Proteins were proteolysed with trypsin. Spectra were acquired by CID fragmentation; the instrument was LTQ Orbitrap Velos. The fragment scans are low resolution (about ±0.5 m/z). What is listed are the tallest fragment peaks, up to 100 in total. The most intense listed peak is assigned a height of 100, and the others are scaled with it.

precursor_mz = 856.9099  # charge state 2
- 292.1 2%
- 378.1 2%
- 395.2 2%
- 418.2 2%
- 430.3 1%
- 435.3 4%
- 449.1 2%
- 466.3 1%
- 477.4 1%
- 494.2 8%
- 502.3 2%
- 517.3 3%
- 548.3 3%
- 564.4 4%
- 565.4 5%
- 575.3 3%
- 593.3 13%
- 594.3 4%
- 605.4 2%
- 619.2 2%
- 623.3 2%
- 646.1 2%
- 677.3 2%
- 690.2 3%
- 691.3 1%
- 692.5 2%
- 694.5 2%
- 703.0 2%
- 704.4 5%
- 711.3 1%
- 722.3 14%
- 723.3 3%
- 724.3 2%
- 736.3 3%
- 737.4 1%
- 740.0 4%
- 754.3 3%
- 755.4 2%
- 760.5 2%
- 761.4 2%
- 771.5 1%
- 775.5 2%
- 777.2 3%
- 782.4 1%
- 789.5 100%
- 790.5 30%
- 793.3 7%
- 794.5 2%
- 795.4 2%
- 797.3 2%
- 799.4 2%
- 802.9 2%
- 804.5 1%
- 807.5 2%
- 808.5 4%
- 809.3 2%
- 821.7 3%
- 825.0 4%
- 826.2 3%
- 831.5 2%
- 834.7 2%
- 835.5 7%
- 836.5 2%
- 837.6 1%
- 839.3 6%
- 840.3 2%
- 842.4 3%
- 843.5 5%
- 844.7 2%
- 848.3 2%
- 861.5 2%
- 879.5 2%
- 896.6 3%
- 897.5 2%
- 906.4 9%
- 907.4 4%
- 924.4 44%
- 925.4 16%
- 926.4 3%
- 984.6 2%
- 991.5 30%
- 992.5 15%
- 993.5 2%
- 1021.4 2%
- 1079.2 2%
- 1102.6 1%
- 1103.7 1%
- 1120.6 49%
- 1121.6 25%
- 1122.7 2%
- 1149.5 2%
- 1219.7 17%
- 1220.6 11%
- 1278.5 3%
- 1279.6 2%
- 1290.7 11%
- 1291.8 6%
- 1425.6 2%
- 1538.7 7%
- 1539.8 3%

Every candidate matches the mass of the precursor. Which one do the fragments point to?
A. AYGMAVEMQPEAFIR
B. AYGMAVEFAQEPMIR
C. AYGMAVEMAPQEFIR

Option C, AYGMAVEMAPQEFIR.

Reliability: 0.99
Assignments: 292.1 [b3]; 395.2 [a4]; 435.3 [y3]; 494.2 [b5]; 564.4 [y4]; 565.4 [a6]; 575.3 [b6-H2O]; 593.3 [b6]; 594.3 [b6 isotope]; 704.4 [b7-H2O]; 722.3 [b7]; 723.3 [b7 isotope]; 740.0 [y13++]; 789.5 [y6]; 790.5 [y6 isotope]; 835.5 [b8-H2O]; 836.5 [b8-H2O isotope]; 843.5 [y7-NH3]; 844.7 [y7-NH3 isotope]; 906.4 [b9-H2O]; 924.4 [b9]; 925.4 [b9 isotope]; 991.5 [y8]; 992.5 [y8 isotope]; 1120.6 [y9]; 1121.6 [y9 isotope]; 1219.7 [y10]; 1220.6 [y10 isotope]; 1278.5 [b12]; 1279.6 [b12 isotope]; 1290.7 [y11]; 1291.8 [y11 isotope]; 1538.7 [b14]; 1539.8 [b14 isotope]